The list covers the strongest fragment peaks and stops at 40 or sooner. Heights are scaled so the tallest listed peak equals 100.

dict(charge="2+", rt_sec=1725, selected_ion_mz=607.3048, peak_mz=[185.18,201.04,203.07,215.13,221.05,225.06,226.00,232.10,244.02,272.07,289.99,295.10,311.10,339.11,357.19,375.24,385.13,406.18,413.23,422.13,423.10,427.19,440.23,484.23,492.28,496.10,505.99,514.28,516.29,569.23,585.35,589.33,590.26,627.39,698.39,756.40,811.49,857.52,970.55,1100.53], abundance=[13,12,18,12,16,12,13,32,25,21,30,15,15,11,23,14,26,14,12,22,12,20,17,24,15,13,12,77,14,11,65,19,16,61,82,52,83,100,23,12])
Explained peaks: y8 857.52; y5 514.28; y6 627.39; y7 756.40; b2 244.02; y9 970.55; b3 357.19; y4 427.19; b4-H2O 440.23; y2-H2O 295.10; y1 185.18; b2-H2O 226.00; b5-H2O 569.23; b3-H2O 339.11
Candidate: ENLTELSGGQR[+10.0083] - firm
Chemical formula: C42[13C]6H82N12[15N]4O20 | Calculated monoisotopic mass: 1212.5974 Da | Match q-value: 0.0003 | Protein: Structural maintenance of chromosomes protein 2 (SMC2, O95347) | Organism: Homo sapiens | Measured neutral mass: 1212.595 Da

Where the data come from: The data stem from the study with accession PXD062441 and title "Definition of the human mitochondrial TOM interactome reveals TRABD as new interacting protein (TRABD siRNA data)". The origin of the sample is Homo sapiens. Conditions of this sample: strain: HEK293 Flp-In T-REx; material: whole cell lysate; medium: SILAC DMEM high glucose with 10% dialyzed FBS; time: 72 h after siRNA transfection; silac mix: TRABD siRNA versus non-targeting siRNA. Proteins were cut into peptides with trypsin. Acquisition details: instrument Orbitrap Ascend, fragmentation HCD. Low-resolution MS/MS; allow 0.5 m/z on fragment masses.